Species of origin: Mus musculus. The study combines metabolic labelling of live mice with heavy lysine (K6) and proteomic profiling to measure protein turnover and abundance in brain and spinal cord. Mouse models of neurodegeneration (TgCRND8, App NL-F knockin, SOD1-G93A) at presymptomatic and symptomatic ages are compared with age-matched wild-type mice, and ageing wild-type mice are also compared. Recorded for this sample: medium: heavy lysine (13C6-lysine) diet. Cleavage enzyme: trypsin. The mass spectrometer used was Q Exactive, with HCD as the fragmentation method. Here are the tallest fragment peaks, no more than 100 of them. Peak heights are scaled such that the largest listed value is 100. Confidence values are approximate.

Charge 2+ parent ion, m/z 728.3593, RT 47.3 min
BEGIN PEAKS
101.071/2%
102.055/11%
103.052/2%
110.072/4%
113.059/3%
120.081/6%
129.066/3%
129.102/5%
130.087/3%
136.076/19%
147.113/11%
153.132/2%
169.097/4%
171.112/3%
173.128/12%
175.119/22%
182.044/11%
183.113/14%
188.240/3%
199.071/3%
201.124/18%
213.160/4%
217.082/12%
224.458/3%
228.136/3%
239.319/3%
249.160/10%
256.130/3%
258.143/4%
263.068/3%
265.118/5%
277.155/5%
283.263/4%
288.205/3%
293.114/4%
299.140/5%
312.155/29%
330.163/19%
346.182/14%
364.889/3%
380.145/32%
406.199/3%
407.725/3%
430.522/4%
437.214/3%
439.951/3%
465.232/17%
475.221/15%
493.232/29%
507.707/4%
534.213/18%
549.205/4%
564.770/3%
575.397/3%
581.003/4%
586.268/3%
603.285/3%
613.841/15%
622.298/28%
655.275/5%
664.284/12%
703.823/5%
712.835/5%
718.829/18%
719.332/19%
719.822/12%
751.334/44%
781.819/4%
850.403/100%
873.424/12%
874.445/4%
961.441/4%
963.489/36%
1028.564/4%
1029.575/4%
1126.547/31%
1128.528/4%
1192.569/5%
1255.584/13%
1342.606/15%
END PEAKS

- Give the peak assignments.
  175.12 (y1), 346.18 (y3), 475.22 (y4), 622.30 (y5), 751.33 (y6), 850.40 (y7), 963.49 (y8), 1126.55 (y9), 1255.58 (y10), 1342.61 (y11), 201.12 (b2), 330.16 (b3), 493.23 (b4), 183.11 (b2-H2O), 312.16 (b3-H2O), 173.13 (a2), 465.23 (a4), 199.07 (internal-SE-H2O), 213.16 (internal-IV), 217.08 (internal-SE), 249.16 (internal-YI-CO), 265.12 (internal-EY-CO), 277.16 (internal-YI), 293.11 (internal-EY), 380.15 (internal-SEY), 406.20 (internal-EYI), 102.06 (Imm-E), 120.08 (Imm-F), 136.08 (Imm-Y)

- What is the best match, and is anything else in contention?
  ISEYIVEFEGNR
Certainty: confident, 99%